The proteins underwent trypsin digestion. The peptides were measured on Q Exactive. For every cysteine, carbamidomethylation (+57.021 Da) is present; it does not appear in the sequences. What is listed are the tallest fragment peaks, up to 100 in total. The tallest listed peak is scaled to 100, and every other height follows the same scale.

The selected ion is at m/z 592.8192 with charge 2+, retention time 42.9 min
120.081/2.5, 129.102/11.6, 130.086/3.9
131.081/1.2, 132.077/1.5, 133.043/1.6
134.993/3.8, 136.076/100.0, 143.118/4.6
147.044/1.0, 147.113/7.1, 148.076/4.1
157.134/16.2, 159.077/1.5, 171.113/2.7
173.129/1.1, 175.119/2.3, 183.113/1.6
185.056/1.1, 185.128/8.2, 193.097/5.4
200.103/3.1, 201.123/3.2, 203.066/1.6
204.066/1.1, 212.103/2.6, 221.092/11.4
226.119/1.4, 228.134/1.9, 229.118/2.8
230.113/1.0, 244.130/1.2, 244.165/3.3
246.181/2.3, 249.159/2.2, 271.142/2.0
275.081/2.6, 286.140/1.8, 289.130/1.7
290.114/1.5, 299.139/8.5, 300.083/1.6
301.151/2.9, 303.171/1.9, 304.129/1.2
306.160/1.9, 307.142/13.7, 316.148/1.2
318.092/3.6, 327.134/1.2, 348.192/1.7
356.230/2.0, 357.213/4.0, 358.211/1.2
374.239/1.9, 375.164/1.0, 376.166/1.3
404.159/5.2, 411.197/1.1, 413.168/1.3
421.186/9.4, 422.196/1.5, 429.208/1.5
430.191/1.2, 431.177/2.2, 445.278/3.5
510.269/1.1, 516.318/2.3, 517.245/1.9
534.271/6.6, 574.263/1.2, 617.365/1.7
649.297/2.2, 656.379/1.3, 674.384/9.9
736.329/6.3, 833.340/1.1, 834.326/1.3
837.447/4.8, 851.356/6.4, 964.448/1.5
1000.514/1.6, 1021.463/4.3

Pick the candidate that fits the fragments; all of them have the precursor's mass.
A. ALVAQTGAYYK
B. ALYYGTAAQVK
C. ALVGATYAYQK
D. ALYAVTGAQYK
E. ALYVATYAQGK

Selected: B, ALYYGTAAQVK. Matched b and y ions: 4 for A, 11 for B, 3 for C, 5 for D and 5 for E.

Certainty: 99%
Fragment matches: 129.102 y1-H2O; 130.086 y1-NH3; 131.081 internal GT-CO; 136.076 imm. Y; 147.113 y1; 157.134 a2; 159.077 internal GT; 185.128 b2; 200.103 internal AQ; 212.103 internal GTA-H2O; 226.119 internal TAA-H2O; 228.134 internal QV; 230.113 internal GTA; 244.130 internal TAA; 246.181 y2; 271.142 internal AAQ; 299.139 internal YY-CO; 301.151 internal GTAA; 327.134 internal YY; 348.192 b3; 356.230 y3-H2O; 357.213 y3-NH3; 374.239 y3; 445.278 y4; 516.318 y5; 617.365 y6; 656.379 y7-H2O; 674.384 y7; 837.447 y8; 1000.514 y9
Another precursor seems to contribute: YGLDSDLNCK (2+, m/z 592.77): 221.092 b2; 307.142 y2; 421.186 y3; 534.271 y4; 649.297 y5; 736.329 y6; 851.356 y7; 964.448 y8; 1021.463 y9